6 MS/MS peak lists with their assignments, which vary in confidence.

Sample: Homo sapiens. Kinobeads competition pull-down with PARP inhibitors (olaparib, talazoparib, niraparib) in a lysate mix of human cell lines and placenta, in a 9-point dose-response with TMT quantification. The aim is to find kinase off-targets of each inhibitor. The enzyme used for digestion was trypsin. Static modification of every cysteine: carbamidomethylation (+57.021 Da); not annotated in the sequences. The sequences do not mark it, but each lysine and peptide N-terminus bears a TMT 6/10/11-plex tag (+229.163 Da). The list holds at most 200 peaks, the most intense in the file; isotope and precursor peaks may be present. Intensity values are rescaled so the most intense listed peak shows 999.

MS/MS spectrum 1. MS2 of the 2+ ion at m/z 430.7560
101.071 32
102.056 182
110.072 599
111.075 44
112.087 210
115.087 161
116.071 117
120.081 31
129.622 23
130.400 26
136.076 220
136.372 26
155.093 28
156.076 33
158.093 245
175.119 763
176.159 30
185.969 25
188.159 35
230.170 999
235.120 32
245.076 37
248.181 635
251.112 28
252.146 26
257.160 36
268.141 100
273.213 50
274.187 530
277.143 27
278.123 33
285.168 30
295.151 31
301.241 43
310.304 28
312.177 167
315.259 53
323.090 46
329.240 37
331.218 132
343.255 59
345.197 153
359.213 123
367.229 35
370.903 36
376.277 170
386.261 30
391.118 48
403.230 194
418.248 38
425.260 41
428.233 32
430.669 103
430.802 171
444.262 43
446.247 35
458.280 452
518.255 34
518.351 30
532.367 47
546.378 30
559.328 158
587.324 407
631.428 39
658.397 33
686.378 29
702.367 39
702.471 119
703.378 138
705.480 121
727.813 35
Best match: unassigned
Measured neutral mass: 859.497 Da

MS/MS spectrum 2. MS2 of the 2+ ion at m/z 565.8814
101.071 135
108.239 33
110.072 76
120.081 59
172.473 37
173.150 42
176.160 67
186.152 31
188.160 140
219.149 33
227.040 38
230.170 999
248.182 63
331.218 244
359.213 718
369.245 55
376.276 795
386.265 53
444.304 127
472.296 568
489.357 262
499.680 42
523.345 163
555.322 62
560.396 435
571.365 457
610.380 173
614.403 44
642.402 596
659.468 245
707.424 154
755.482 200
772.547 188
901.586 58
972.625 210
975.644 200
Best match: none found
Measured neutral mass: 1129.748 Da

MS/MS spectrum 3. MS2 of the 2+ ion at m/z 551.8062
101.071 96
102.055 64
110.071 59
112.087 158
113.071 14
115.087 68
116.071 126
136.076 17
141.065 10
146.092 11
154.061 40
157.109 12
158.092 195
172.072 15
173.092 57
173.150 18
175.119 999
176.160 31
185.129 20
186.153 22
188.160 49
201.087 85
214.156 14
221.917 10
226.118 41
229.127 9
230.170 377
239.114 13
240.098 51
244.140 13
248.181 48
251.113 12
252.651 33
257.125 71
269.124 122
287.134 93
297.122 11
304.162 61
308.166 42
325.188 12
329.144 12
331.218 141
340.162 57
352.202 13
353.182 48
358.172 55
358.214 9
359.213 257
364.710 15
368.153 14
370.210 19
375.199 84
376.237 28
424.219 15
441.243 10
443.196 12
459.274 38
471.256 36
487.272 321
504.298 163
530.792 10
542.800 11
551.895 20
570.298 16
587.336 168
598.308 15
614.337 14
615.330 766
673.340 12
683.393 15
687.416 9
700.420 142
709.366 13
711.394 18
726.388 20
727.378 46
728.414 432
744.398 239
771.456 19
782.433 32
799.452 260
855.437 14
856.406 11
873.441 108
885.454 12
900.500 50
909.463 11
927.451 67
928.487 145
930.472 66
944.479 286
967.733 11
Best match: EQQLAER
Confidence: fair, 80%
Measured neutral mass: 1101.598 Da
Peak assignments: 175.119 -> y1 | 615.330 -> b3 | 728.414 -> b4 | 230.170 -> whole tag | 487.272 -> b2 | 799.452 -> b5 | 359.213 -> b1 | 744.398 -> y6 | 158.092 -> y1-NH3 | 587.336 -> a3 | 112.087 -> R-NH3 immonium | 928.487 -> b6 | 700.420 -> a4 | 331.218 -> a1 | 101.071 -> Q immonium | 287.134 -> y2-NH3 | 201.087 -> int AE | 375.199 -> y3 | 257.125 -> int QQ | 102.055 -> E immonium | 304.162 -> y2 | 173.092 -> int AE-CO | 358.172 -> y3-NH3 | 900.500 -> a6 | 727.378 -> y6-NH3 | 459.274 -> a2 | 471.256 -> y4-NH3 | 185.129 -> int LA | 726.388 -> y6-H2O | 370.210 -> int QQL | 771.456 -> a5 | 711.394 -> b4-NH3 | 598.308 -> b3-NH3 | 157.109 -> y1-H2O | 542.800 -> parent-H2O²⁺ | 441.243 -> int QQLA

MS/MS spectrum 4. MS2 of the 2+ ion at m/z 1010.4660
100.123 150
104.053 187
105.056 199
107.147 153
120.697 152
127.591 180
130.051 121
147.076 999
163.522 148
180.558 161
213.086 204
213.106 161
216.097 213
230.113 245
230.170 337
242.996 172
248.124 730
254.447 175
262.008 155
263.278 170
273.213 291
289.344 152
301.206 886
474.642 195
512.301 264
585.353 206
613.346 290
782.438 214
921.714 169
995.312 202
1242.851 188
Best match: no peptide assigned
Measured neutral mass: 2018.917 Da

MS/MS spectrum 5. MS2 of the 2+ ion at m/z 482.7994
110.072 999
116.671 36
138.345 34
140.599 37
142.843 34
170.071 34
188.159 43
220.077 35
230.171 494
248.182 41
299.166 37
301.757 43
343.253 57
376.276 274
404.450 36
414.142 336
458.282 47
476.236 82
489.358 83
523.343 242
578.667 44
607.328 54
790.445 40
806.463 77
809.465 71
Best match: unassigned
Measured neutral mass: 963.584 Da

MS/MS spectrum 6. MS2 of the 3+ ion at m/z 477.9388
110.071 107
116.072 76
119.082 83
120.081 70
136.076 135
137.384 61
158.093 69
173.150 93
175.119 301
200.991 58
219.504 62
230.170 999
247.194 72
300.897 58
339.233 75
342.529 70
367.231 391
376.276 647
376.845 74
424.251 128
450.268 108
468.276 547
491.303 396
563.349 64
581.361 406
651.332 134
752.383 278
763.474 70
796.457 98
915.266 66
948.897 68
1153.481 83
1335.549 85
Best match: HTLVTCDK
Confidence: firm, 99%
Measured neutral mass: 1430.795 Da
Peak assignments: 230.170 -> whole tag | 376.276 -> y1 | 468.276 -> b2 | 581.361 -> b3 | 491.303 -> y2 | 367.231 -> b1 | 752.383 -> y4 | 651.332 -> y3 | 450.268 -> b2-H2O | 110.071 -> H immonium | 339.233 -> a1 | 763.474 -> b5-H2O | 563.349 -> b3-H2O